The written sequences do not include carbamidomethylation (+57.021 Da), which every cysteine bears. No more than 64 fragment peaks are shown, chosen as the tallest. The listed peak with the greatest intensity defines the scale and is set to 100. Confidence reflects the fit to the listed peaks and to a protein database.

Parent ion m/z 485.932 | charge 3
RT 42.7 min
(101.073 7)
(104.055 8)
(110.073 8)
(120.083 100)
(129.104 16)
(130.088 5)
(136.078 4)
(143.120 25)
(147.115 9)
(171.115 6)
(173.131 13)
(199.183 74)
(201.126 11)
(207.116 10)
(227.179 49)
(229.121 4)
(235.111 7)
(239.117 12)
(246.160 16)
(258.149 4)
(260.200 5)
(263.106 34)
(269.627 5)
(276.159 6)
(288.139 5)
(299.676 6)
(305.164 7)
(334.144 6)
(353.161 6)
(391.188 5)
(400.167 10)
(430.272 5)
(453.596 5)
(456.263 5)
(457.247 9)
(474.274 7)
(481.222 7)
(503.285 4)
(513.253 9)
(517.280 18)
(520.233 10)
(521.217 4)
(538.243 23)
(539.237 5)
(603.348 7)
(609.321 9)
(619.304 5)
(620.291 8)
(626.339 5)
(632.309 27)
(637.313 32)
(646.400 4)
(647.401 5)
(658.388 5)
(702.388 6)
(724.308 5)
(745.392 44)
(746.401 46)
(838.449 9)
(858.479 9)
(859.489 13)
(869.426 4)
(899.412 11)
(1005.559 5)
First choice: FDHLIQDIQQAK
Assignment confidence: confident
Modified residues: none; Chemical formula: C65H102N18O20; Bonds covered: 8 of 11; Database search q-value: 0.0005; Taxon: Carnobacterium divergens; Precursor neutral mass: 1454.774 Da
Assigned peaks: imm. Q at 101.073; imm. H at 110.073; imm. F at 120.083; y1-H2O at 129.104; y1-NH3 at 130.088; y1 at 147.115; y2-NH3 at 201.126; a2 at 235.111; b2 at 263.106; b3 at 400.167; y4-H2O at 456.263; y4-NH3 at 457.247; y4 at 474.274; b4 at 513.253; b5 at 626.339; y6 at 702.388; b7 at 869.426
Apparently also in the isolation window: ILIIEDEK, charge 2, m/z 486.79; its peaks: b2 at 227.179; y2 at 276.159; y3 at 391.188; y4 at 520.233; y6 at 746.401; y7 at 859.489

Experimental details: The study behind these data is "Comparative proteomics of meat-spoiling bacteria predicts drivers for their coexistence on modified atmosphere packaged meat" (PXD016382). The sample: material: bacterial cells; medium: meat simulation medium; time: exponential growth phase. The protease here was trypsin. Fragmentation by HCD; spectra measured on Q Exactive HF-X.